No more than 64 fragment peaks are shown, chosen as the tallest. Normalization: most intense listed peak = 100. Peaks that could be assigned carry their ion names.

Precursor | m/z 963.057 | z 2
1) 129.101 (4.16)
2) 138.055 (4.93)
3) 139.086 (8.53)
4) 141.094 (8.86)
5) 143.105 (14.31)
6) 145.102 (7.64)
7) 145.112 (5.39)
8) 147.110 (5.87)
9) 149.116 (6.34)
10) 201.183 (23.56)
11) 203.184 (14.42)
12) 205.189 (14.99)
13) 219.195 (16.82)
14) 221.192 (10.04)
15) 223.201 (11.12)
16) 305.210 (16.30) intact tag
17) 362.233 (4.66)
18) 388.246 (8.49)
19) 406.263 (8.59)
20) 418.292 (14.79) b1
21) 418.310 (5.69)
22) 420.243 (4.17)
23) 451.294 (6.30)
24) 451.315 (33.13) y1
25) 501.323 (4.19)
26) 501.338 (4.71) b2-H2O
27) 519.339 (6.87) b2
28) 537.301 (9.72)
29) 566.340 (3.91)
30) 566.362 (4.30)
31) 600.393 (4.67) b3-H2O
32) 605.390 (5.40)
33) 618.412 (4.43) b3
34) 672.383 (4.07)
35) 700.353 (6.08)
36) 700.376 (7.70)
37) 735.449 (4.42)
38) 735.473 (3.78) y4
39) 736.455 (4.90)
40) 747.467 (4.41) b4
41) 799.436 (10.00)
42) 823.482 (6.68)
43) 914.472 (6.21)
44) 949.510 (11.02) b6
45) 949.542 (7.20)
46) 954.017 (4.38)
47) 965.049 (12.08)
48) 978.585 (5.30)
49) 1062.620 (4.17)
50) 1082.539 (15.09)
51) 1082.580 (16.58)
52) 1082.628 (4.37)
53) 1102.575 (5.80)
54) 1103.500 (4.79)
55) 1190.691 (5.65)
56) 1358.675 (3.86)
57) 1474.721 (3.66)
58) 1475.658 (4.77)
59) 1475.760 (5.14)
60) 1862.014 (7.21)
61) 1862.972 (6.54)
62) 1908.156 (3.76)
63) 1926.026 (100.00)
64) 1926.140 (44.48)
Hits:
- [iTRAQ8plex]-LTVESDIQGLNK[iTRAQ8plex] (high)
PTMs: an iTRAQ 8-plex tag on the N-terminus and an iTRAQ 8-plex tag on K12 | Calculated monoisotopic mass: 1924.1091 Da | Matched intensity: 16% | Backbone bonds with an ion: 7 of 11 | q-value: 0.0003 | From protein: Keratin, type I cytoskeletal 20 (KRT20, A0ABI8A8U2) | Organism: Felis catus | Residues the ladder does not order: S5-D6, I7-Q8, G9-N11

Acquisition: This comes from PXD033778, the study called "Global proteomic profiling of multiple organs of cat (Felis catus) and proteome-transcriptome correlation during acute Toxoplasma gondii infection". organism=Felis catus. Cleavage enzyme: trypsin. The instrument used was TripleTOF 5600.